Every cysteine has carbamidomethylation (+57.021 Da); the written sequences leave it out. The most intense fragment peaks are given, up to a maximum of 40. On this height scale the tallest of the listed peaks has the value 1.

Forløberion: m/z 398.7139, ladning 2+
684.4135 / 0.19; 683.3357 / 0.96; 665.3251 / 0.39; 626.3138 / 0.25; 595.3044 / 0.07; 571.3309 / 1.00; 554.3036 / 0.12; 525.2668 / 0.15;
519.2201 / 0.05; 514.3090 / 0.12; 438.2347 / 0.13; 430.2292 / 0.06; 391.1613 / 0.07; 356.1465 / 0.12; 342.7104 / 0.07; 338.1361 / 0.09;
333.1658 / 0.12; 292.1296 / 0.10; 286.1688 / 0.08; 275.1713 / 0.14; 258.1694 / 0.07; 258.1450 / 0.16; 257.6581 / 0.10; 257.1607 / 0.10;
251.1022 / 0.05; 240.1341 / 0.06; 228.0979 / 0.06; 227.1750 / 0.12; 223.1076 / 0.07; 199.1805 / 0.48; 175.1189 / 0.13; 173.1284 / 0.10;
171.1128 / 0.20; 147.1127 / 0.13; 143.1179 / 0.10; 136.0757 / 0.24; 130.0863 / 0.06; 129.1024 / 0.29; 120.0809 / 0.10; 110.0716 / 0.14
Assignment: IGTSYQK
Probability correct: 99%
Modified residues: none
Calculated mass: 795.4127 Da
Mass error: +0.7 ppm
Share of listed intensity explained: 52%
Cleavages seen: 6 of 6
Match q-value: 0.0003
From protein: Molecular co-chaperone STI1 (A0A0F7SZ19)
Species: Phaffia rhodozyma
Observed mass: 795.413 Da
Stretches of unproven order: none
Peak annotations:
- y6, 683.3357
- y6-H2O, 665.3251
- y1-H2O, 129.1024
- y5, 626.3138
- imm. Y, 136.0757
- b2, 171.1128
- y2-NH3, 258.1450
- y4, 525.2668
- y2, 275.1713
- y1, 147.1127
- y3, 438.2347
- y6-H2O(2+), 333.1658
- y2-H2O, 257.1607
- a2, 143.1179
- int YQ, 292.1296
- int SY-CO, 223.1076
- y1-NH3, 130.0863
- int SY, 251.1022

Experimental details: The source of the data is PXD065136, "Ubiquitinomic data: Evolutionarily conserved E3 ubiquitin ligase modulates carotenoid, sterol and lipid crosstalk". The sample analysed here came from Phaffia rhodozyma. Conditions of this sample: strain: CBS 6938; genotype: wild type; material: cells; time: 12 h culture; extract: K-ε-GG ubiquitin remnant peptide enrichment. Cleavage enzyme: trypsin. How were the spectra acquired? On Q Exactive HF-X, using HCD.